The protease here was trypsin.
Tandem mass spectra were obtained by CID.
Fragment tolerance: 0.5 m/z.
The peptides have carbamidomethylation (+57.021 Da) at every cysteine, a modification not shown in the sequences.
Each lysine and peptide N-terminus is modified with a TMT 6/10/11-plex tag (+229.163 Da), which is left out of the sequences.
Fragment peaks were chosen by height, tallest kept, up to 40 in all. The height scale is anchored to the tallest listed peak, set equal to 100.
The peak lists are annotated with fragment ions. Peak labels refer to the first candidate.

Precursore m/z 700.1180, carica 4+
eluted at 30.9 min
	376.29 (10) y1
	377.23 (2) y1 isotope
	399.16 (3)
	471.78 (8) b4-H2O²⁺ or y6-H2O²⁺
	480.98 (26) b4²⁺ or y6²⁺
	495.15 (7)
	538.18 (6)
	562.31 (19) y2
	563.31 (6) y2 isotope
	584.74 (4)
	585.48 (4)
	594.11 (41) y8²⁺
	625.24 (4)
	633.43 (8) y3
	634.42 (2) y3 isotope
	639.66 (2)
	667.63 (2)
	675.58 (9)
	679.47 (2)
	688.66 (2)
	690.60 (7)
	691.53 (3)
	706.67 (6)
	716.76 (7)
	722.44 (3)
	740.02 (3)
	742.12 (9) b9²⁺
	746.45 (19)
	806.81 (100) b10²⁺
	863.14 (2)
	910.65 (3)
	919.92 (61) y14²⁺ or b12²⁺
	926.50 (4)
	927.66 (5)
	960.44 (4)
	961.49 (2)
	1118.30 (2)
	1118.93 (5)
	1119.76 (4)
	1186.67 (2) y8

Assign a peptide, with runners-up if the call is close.
KEDEPPEQAEPEPTEAWK
How sure: 99%

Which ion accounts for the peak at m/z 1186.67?
Assignment for m/z 1186.67: y8, i.e. the last 8 residues (PEPTEAWK), charge 1+.